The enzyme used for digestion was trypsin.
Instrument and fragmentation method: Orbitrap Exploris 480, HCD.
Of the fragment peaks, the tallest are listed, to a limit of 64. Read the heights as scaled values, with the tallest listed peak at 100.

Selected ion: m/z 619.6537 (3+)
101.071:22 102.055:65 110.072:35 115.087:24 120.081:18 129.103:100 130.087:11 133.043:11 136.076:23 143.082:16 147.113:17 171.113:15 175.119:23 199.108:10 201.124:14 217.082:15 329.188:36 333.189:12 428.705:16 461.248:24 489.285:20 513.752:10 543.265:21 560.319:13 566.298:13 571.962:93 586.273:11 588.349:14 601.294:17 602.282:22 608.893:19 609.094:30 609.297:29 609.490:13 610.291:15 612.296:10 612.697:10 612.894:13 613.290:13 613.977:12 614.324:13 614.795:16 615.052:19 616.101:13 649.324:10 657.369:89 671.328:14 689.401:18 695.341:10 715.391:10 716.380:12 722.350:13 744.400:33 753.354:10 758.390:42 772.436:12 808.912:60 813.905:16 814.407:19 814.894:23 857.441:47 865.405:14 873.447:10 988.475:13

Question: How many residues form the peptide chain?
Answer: Length: 18 residues.

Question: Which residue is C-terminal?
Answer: Arginine, i.e. R.

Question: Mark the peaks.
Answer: 175.119 [y1 +R], 333.189 [y3 +GT], 461.248 [y4 +Q], 560.319 [y5 +V], 657.369 [y6 +P], 329.188 [y6²⁺], 744.400 [y7 +S], 873.447 [y8 +E], 988.475 [y9 +D], 543.265 [y10²⁺ +P], 814.407 [y16²⁺], 715.391 [b7], 649.324 [b13²⁺], 613.290 [y12-H2O²⁺], 613.977 [precursor-NH3³⁺], 101.071 [imm(Q)], 102.055 [imm(E)]

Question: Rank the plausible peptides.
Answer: TKAVDVTGPDESPVQGTR
Match probability: 99%